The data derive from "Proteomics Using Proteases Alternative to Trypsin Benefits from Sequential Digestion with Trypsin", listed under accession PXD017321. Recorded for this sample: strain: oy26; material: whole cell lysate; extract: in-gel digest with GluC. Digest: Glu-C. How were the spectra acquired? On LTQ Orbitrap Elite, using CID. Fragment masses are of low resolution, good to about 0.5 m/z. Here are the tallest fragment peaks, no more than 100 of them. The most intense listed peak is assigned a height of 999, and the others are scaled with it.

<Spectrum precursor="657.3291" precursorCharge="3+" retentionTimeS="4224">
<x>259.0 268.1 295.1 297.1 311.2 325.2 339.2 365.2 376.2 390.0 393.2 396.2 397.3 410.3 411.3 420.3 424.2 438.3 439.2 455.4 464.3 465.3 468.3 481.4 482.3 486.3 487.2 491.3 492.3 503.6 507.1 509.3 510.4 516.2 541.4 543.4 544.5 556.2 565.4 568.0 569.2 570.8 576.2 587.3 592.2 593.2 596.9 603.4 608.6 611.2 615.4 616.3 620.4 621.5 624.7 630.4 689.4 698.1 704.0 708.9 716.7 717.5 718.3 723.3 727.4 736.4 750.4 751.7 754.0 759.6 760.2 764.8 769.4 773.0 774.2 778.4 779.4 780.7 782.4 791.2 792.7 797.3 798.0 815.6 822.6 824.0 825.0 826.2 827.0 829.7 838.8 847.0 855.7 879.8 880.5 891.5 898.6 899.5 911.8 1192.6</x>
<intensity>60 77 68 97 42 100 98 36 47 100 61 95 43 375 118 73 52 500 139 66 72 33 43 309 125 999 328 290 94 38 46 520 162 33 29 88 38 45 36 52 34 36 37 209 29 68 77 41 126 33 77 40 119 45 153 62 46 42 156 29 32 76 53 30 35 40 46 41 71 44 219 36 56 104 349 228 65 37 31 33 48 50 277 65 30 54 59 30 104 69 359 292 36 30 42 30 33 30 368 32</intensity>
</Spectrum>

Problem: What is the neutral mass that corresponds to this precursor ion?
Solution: 1968.965 Da, found by subtracting 1.00728 from the m/z and multiplying the difference by 3.

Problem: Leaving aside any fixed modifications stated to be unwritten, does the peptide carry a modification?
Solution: Reportable modification: yes; carbamidomethylation on C2 and oxidation on M14.

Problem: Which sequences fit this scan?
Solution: YC(cam)KRAVPMKIWIEM(ox)E
Match confidence: 99%

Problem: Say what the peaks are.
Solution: 295.1 y2+; 723.3 y5+; 1192.6 y9+; 778.4 b6+; 390.0 b6++; 438.3 b7++; 624.7 b10++; 774.2 b12++; 838.8 b13++; 911.8 b14++; 608.6 b14+++ or b4+; 760.2 y12++ or b6-H2O+; 779.4 b6+ isotope

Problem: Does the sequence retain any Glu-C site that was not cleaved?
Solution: 1 skipped, after E13.

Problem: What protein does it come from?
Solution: Fructose-bisphosphate aldolase (fba1, P36580), residues 159 to 173.

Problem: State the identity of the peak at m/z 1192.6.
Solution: m/z 1192.6 corresponds to y9+, i.e. the last 9 residues (PMKIWIEME), charge 1+.

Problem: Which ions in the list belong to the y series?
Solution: y2, y5 and y9.